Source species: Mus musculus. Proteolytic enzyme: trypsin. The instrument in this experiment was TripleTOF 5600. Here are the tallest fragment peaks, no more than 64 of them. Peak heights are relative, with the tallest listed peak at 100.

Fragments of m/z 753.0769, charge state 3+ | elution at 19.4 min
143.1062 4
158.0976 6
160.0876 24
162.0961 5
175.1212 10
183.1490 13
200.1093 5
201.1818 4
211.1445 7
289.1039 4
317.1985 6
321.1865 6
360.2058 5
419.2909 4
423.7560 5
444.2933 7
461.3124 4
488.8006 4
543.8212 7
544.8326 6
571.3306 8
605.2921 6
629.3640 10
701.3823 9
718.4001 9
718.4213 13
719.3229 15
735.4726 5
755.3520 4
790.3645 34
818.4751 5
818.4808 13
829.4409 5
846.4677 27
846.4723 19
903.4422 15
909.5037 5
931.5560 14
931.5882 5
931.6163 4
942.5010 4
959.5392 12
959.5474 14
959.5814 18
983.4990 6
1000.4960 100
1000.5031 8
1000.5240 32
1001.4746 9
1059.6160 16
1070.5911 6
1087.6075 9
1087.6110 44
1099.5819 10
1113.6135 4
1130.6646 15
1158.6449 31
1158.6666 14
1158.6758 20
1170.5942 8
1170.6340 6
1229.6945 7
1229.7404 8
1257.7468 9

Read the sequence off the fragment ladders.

Given a precursor m/z of 753.0769 and a charge of 3+, the neutral mass equals 2256.209 Da.

The y series goes from the C-terminus, and its starting value is water plus a proton (19.018):
y1 175.1212: +156.1034 = R
y3 317.1985: +142.0773 = maybe A + A
y5 605.2921: +288.0936 = a gap that may be C(+57.02) + Q (this step gives no order)
y6 719.3229: +114.0308 = N
y7 790.3645: +71.0416 = A
y8 903.4422: +113.0777 = L/I
y9 1000.4960: +97.0538 = P
y10 1099.5819: +99.0859 = V
Step from the final y ion to the whole peptide (MH+): 1157.63 = residues not identified by this step

From a start of one proton (1.007), the b ions read from the N-terminal end:
b1 461.3124: +460.3051 = R with the terminal +304.21
b3 718.4213: +257.1089 = a gap that may be A + W, or E + Q (this step gives no order)
b4 846.4723: +128.0510 = Q
b5 959.5474: +113.0751 = L/I
b6 1087.6110: +128.0636 = Q
b7 1158.6449: +71.0339 = A

These steps get as far as [iTRAQ8plex]-R[gap 257.1089]QLQAVPLAN[gap 288.0936][gap 142.0773]R, leaving the gaps open. Each L may be isoleucine.

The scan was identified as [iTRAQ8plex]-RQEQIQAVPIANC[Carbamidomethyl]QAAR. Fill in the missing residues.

Gap 257.1089 -> QE (257.101)
Gap 288.0936 -> C[Carbamidomethyl]Q (288.089)
Gap 142.0773 -> AA (142.074)
Its calculated mass is 2256.206 Da, and the precursor gives 2256.209.

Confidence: 99%
Peak annotations:
m/z 1000.50: y9
m/z 1087.61: b6
m/z 790.36: y7
m/z 1158.64: b7
m/z 846.47: b4
m/z 1059.62: a6
m/z 903.44: y8
m/z 719.32: y6
m/z 931.56: a5
m/z 959.55: b5
m/z 183.15: int. PI-CO
m/z 718.42: b3
m/z 629.36: b8++
m/z 175.12: y1
m/z 1099.58: y10
m/z 701.38: b3-NH3
m/z 1170.59: y11
m/z 211.14: int. PI
m/z 605.29: y5
m/z 1070.59: b6-NH3
m/z 317.20: y3
m/z 818.48: b12-NH3++
m/z 829.44: b4-NH3
m/z 461.31: b1